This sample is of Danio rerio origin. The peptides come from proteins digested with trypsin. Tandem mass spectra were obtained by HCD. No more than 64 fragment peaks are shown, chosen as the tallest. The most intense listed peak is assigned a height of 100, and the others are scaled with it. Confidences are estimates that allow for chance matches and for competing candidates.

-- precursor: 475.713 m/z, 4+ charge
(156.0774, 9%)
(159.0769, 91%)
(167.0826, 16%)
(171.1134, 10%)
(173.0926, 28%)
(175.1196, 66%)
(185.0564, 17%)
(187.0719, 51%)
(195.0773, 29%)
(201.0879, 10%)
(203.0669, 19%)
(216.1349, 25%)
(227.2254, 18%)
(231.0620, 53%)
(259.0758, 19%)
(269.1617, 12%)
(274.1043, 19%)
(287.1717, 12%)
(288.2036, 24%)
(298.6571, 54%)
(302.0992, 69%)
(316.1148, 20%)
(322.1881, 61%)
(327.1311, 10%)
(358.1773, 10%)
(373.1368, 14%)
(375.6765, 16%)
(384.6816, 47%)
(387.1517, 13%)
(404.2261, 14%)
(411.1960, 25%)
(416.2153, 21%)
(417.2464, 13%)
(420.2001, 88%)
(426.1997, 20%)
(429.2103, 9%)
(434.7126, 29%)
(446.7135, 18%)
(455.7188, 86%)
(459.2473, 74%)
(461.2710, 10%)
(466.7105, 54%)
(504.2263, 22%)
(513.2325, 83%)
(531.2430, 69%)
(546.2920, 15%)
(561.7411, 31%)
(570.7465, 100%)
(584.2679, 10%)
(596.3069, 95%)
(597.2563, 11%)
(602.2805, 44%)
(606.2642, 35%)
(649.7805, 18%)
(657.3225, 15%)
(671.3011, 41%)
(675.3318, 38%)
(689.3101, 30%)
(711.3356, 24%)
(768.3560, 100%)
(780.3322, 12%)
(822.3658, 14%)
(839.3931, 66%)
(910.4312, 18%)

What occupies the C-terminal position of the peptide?
The residue is arginine (R).

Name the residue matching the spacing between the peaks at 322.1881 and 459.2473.
The residue mass of histidine (H) is 137.0589, which matches the gap of 137.0592.

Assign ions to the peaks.
175.1196	y1 +R
322.1881	y2 +F
459.2473	y3 +H
596.3069	y4 +H
298.6571	y4²⁺
711.3356	y5 +D
768.3560	y6 +G
384.6816	y6²⁺
839.3931	y7 +A
420.2001	y7²⁺
910.4312	y8 +A
455.7188	y8²⁺
513.2325	y9²⁺ +D
570.7465	y10²⁺ +D
606.2642	y11²⁺ +A
649.7805	y12²⁺ +S
216.1349	b2 +SK
287.1717	b3 +A
416.2153	b4 +E
531.2430	b5 +D
602.2805	b6 +A
689.3101	b7 +S
375.6765	y6-H2O²⁺
822.3658	y7-NH3
411.1960	y7-H2O²⁺
446.7135	y8-H2O²⁺
504.2263	y9-H2O²⁺
561.7411	y10-H2O²⁺
597.2563	y11-H2O²⁺
269.1617	b3-H2O
584.2679	b6-H2O
671.3011	b7-H2O
159.0769	AS internal
173.0926	AE-CO internal
187.0719	DA internal
201.0879	AE internal
203.0669	DD-CO internal
231.0620	DD internal
274.1043	DAS internal
302.0992	ADD internal
316.1148	AED internal
373.1368	ADDA internal
387.1517	AEDA internal

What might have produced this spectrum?
1) SKAEDASADDAAGDHHFR | 99%

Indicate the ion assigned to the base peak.
The ion at m/z 570.7465 is y10²⁺, corresponding to the last 10 residues (DDAAGDHHFR), charge 2+.

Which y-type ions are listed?
y1, y2, y3, y4, y5, y6, y7, y8, y9, y10, y11 and y12.